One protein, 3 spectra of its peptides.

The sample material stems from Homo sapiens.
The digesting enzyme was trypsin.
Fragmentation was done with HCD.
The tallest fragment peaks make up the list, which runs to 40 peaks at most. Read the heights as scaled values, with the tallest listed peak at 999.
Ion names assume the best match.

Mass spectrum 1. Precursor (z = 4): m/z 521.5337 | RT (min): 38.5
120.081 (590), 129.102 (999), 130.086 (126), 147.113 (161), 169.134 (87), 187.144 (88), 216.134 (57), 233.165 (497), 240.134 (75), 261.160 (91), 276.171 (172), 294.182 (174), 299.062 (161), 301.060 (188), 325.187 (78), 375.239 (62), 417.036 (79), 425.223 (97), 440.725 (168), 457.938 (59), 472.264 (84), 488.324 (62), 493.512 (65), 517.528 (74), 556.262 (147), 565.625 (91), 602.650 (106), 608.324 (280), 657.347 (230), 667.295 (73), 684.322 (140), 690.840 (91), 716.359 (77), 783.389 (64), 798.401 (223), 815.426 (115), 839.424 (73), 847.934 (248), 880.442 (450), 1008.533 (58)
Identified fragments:
147.113  y1 +K
294.182  y2 +F
425.223  y3 +M
556.262  y4 +M
684.322  y5 +Q
783.389  y6 +V
880.442  y7 +P
440.725  y7²⁺
1008.533  y8 +K
690.840  y11²⁺ +NEE
798.401  y13²⁺ +SK
847.934  y14²⁺ +V
565.625  y14³⁺
608.324  y15³⁺ +K
657.347  y16³⁺ +F
261.160  b2 +LF
488.324  b4 +KV
129.102  y1-H2O
130.086  y1-NH3
276.171  y2-H2O
667.295  y5-NH3
839.424  y14-NH3²⁺
233.165  a2
216.134  SK internal
325.187  PVQ internal
375.239  FKV internal
120.081  imm(F)
Call: LFKVSKNEEKPVQMMFK (prob. 99%)

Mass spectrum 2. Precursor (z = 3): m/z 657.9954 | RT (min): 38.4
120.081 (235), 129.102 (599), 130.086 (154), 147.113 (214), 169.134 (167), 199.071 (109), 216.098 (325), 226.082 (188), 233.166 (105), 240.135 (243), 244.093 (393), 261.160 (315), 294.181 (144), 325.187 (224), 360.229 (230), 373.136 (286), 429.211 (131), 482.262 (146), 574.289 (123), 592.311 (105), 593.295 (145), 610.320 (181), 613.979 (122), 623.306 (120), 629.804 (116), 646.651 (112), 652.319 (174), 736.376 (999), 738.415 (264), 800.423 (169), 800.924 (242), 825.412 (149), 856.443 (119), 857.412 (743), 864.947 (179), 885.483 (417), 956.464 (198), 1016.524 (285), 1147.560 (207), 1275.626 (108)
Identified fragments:
147.113  y1 +K
294.181  y2 +F
482.262  y4 +ST
610.320  y5 +Q
738.415  y6 +K
885.483  y7 +F
1016.524  y8 +M
1147.560  y9 +M
574.289  y9²⁺
1275.626  y10 +Q
736.376  y12²⁺ +PV
800.423  y13²⁺ +K
864.947  y14²⁺ +E
244.093  b2 +NE
373.136  b3 +E
825.412  b7
129.102  y1-H2O
130.086  y1-NH3
592.311  y5-H2O
593.295  y5-NH3
629.804  y10-NH3²⁺
226.082  b2-H2O
216.098  a2
652.319  precursor-NH3³⁺
325.187  PVQ internal
120.081  imm(F)
800.924  y13²⁺ isotope
Call: NEEKPVQMMFKQSTFK (prob. 99%)

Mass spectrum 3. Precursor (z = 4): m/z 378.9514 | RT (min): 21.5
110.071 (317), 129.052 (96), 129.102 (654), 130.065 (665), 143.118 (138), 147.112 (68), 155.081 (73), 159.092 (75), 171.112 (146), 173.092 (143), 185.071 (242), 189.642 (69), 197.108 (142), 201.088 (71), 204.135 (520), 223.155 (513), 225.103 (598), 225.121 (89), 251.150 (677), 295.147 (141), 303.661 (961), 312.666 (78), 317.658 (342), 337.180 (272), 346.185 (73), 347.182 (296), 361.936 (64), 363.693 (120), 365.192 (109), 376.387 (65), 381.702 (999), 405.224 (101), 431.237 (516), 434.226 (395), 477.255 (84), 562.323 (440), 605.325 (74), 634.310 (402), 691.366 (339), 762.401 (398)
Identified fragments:
147.112  y1 +K
204.135  y2 +G
434.226  y4 +TE
562.323  y5 +K
691.366  y6 +E
346.185  y6²⁺
762.401  y7 +A
381.702  y7²⁺
431.237  y8²⁺ +V
251.150  b2 +HI
365.192  b3 +N
129.102  y1-H2O
337.180  y6-H2O²⁺
347.182  b3-H2O
634.310  b5-H2O
317.658  b5-H2O²⁺
223.155  a2
143.118  VA-CO internal
171.112  VA internal
173.092  AE-CO internal
201.088  AE internal
110.071  imm(H)
159.092  imm(W)
Call: HINTWVAEKTEGK (prob. 99%)

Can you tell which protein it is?
Serpin B6 (SERPINB6, P35237).

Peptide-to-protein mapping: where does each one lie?
HINTWVAEKTEGK (133-145), LFKVSKNEEKPVQMMFK (186-202), NEEKPVQMMFKQSTFK (192-207).

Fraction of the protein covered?
A total of 35 of 376 residues (9%).